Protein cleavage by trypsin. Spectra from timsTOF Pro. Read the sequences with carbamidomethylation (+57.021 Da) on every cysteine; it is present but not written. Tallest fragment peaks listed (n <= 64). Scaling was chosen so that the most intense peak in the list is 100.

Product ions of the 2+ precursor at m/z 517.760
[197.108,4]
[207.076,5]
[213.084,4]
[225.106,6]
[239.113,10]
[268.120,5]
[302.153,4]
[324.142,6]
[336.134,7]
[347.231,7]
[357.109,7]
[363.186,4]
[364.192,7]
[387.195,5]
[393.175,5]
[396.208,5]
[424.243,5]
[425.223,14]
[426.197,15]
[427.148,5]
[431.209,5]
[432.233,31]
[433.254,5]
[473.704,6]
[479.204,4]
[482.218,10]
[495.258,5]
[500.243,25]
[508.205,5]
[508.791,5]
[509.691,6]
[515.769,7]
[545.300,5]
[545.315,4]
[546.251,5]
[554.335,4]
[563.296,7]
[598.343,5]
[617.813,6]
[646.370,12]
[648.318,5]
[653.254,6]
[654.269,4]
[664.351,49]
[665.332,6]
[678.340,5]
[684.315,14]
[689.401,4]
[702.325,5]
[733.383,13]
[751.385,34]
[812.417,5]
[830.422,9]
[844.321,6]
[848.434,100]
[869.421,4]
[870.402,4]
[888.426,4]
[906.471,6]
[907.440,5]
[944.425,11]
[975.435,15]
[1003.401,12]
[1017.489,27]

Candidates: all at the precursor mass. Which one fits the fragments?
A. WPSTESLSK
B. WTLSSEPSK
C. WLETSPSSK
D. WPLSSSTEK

Choose A, WPSTESLSK. Matching b and y ions: 6 for A, 2 for B, 2 for C and 3 for D.

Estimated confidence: 0.99
Explained peaks: 347.231 -> y3, 545.300 -> y5-H2O, 563.296 -> y5, 664.351 -> y6, 733.383 -> y7-H2O, 751.385 -> y7, 830.422 -> y8-H2O, 848.434 -> y8, 870.402 -> b8-H2O, 888.426 -> b8